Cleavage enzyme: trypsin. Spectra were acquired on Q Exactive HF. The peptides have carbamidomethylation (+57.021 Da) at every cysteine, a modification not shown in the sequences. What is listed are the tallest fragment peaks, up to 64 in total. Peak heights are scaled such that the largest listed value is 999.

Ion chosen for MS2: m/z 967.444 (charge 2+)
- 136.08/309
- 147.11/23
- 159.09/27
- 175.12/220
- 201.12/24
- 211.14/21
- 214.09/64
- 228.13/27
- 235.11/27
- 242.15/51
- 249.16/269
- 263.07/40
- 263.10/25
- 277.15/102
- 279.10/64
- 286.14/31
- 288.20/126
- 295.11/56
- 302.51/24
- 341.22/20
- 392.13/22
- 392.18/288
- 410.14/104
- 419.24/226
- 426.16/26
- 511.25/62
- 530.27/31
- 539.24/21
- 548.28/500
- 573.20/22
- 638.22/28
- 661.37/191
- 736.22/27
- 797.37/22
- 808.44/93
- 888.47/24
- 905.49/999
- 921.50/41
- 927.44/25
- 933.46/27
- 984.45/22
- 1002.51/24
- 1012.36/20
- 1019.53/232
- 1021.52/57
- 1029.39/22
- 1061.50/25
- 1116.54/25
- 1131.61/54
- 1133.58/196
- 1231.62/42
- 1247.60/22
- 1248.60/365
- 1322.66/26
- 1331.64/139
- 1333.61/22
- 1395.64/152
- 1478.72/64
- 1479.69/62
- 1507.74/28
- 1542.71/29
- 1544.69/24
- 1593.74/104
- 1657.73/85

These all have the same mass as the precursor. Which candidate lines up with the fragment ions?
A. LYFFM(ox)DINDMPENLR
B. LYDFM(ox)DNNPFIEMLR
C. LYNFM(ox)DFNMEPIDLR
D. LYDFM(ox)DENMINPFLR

Choose B, LYDFM(ox)DNNPFIEMLR.

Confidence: 0.99
Peak assignments: immonium Y (136.08) | y1 (175.12) | internal DF-CO (235.11) | a2 (249.16) | internal M(ox)D (263.07) | internal DF (263.10) | b2 (277.15) | internal YD (279.10) | y2 (288.20) | internal FM(ox) (295.11) | b3 (392.18) | internal DFM(ox) (410.14) | y3 (419.24) | internal YDF (426.16) | a4 (511.25) | y4-H2O (530.27) | b4 (539.24) | y4 (548.28) | internal YDFM(ox) (573.20) | y5 (661.37) | y6 (808.44) | y7-NH3 (888.47) | y7 (905.49) | y8-NH3 (1002.51) | b8-NH3 (1012.36) | y8 (1019.53) | b8 (1029.39) | y9-NH3 (1116.54) | y9 (1133.58) | y10 (1248.60) | y11-CH4SO (1331.64) | y11 (1395.64) | y12-CH4SO (1478.72) | y12 (1542.71) | y13-CH4SO (1593.74) | y13 (1657.73)